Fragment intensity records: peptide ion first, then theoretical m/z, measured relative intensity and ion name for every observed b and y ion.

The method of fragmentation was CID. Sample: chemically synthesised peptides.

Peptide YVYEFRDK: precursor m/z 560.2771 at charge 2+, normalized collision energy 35
262.140  2 = y2,
263.139  22 = b2,
347.680  1 = y5(2+),
418.241  4 = y3,
426.202  4 = b3,
429.211  92 = y6(2+),
478.745  17 = y7(2+),
565.309  16 = y4,
694.352  25 = y5,
857.415  100 = y6,
858.414  34 = b6,
956.484  3 = y7,
973.441  11 = b7

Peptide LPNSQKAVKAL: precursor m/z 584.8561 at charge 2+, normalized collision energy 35
203.139  3 = y2,
211.144  3 = b2,
251.173  4 = y5(2+),
325.187  2 = b3,
331.234  18 = y3,
334.690  1 = b6(2+),
370.208  2 = b7(2+),
379.250  1 = y7(2+),
412.219  2 = b4,
419.743  1 = b8(2+),
422.766  2 = y8(2+),
430.302  6 = y4,
479.788  12 = y9(2+),
483.790  51 = b9(2+),
501.340  10 = y5,
519.309  100 = b10(2+),
528.314  69 = y10(2+),
540.278  6 = b5,
629.434  7 = y6,
668.373  6 = b6,
739.410  7 = b7,
757.493  4 = y7,
838.478  47 = b8,
844.525  7 = y8,
958.568  10 = y9,
966.573  7 = b9,
1055.621  1 = y10

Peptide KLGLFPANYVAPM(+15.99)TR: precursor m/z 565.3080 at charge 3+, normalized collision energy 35
260.631  15 = y4(2+),
296.150  17 = y5(2+),
345.684  7 = y6(2+),
412.292  33 = b4,
421.250  3 = b8(2+),
423.202  2 = y3,
427.215  4 = y7(2+),
484.237  3 = y8(2+),
502.782  26 = b9(2+),
520.255  79 = y4,
552.316  87 = b10(2+),
559.360  16 = b5,
587.835  61 = b11(2+),
591.292  100 = y5,
641.816  5 = y11(2+),
656.413  1 = b6,
690.360  32 = y6,
727.450  5 = b7,
783.411  3 = y14(2+),
841.493  7 = b8,
853.424  4 = y7,
1004.556  10 = b9,
1103.625  4 = b10,
1174.662  2 = b11

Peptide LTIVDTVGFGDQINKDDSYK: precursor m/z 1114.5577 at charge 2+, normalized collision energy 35
328.223  4 = b3,
397.208  31 = y3,
427.292  7 = b4,
512.235  38 = y4,
542.318  4 = b5,
613.288  2 = y10(2+),
627.262  31 = y5,
641.799  2 = y11(2+),
643.366  9 = b6,
715.333  7 = y12(2+),
742.435  11 = b7,
743.844  11 = y13(2+),
755.357  20 = y6,
793.378  11 = y14(2+),
799.456  7 = b8,
801.430  4 = b15(2+),
843.902  93 = y15(2+),
869.400  49 = y7,
901.416  27 = y16(2+),
916.457  4 = b17(2+),
946.524  11 = b9,
950.950  9 = y17(2+),
959.973  4 = b18(2+),
982.484  18 = y8,
1003.546  2 = b10,
1041.505  9 = b19(2+),
1058.016  4 = y19(2+),
1225.570  13 = y10,
1246.631  2 = b12,
1282.591  62 = y11,
1359.715  11 = b13,
1429.659  27 = y12,
1486.681  100 = y13,
1585.749  13 = y14,
1686.797  11 = y15,
1716.880  9 = b16,
1801.824  9 = y16,
1831.907  13 = b17,
1918.939  2 = b18

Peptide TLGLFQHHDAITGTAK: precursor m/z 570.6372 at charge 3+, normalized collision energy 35
215.139  4 = b2,
272.160  2 = b3,
525.770  4 = y10(2+),
560.780  2 = b10(2+),
590.351  2 = y6,
661.388  2 = y7,
663.333  15 = y12(2+),
719.875  4 = y13(2+),
748.386  100 = y14(2+),
804.928  2 = y15(2+)

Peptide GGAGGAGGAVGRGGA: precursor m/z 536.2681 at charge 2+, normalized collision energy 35
186.087  5 = b3,
204.098  3 = y3,
243.109  4 = b4,
300.130  7 = b5,
351.188  2 = y9(2+),
360.199  11 = y4,
371.167  21 = b6,
386.707  3 = y10(2+),
415.217  5 = y11(2+),
417.220  78 = y5,
428.189  8 = b7,
434.723  31 = b12(2+),
443.728  24 = y12(2+),
463.234  16 = b13(2+),
479.247  19 = y13(2+),
485.210  5 = b8,
491.744  38 = b14(2+),
507.757  8 = y14(2+),
516.289  44 = y6,
556.247  8 = b9,
587.326  17 = y7,
644.347  33 = y8,
655.316  31 = b10,
701.369  100 = y9,
712.337  12 = b11,
772.406  17 = y10,
829.427  18 = y11,
868.438  11 = b12,
886.449  7 = y12,
925.460  4 = b13